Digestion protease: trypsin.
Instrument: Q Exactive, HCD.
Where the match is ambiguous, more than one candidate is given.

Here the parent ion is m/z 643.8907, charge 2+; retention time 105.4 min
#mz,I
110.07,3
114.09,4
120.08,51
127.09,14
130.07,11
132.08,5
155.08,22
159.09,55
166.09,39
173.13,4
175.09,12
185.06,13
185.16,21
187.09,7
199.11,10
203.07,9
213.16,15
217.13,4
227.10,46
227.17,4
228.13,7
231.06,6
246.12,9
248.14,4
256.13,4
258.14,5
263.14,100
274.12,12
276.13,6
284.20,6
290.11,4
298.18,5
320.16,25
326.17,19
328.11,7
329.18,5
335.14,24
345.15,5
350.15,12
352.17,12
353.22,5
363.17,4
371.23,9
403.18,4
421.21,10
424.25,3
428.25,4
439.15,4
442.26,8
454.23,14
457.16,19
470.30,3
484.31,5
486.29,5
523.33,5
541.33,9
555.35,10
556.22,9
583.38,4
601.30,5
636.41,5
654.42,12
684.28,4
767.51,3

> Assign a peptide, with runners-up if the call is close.
* VLASGLLLVTGPF | almost certain

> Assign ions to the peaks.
{"166.09": "y1 +F", "263.14": "y2 +P", "320.16": "y3 +G", "421.21": "y4 +T", "213.16": "b2 +VL", "284.20": "b3 +A", "371.23": "b4 +S", "428.25": "b5 +G", "541.33": "b6 +L", "654.42": "b7 +L", "767.51": "b8 +L", "353.22": "b4-18", "523.33": "b6-18", "636.41": "b7-18", "185.16": "a2", "127.09": "internal GP-28", "155.08": "internal GP", "227.17": "internal LL", "256.13": "internal TGP", "258.14": "internal SGL", "329.18": "internal LASG", "120.08": "imm(F)"}

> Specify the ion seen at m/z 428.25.
It is b5 at m/z 428.25: the first 5 residues (VLASG), charge 1+.

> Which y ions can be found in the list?
y1, y2, y3 and y4.

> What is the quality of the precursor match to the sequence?
The m/z calculates to 643.8896, so the error is +1.8 ppm.